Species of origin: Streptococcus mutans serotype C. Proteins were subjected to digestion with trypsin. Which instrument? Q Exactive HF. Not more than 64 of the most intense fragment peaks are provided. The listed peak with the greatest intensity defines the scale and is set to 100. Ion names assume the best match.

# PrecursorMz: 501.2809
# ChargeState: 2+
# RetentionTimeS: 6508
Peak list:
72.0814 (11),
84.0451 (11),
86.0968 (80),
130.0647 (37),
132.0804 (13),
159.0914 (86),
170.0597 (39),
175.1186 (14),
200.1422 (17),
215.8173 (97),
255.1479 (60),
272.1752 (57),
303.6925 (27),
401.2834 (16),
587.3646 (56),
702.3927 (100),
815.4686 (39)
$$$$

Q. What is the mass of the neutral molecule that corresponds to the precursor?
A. 1000.547 Da, obtained as 2 × (m/z − 1.00728).

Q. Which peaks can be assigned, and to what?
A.
y1: 175.1186
y3: 401.2834
y4: 587.3646
y5: 702.3927
y6: 815.4686
a2: 272.1752
imm. L/I: 86.0968
imm. W: 159.0914

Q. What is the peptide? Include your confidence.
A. WLDWLIR [0.99]

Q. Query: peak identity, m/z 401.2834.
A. Ion y3 is the peak at m/z 401.2834: the last 3 residues (LIR), charge 1+.

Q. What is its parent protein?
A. NUDIX hydrolase (IGS65_001565, A0AAX1K3U9), residues 6 to 12.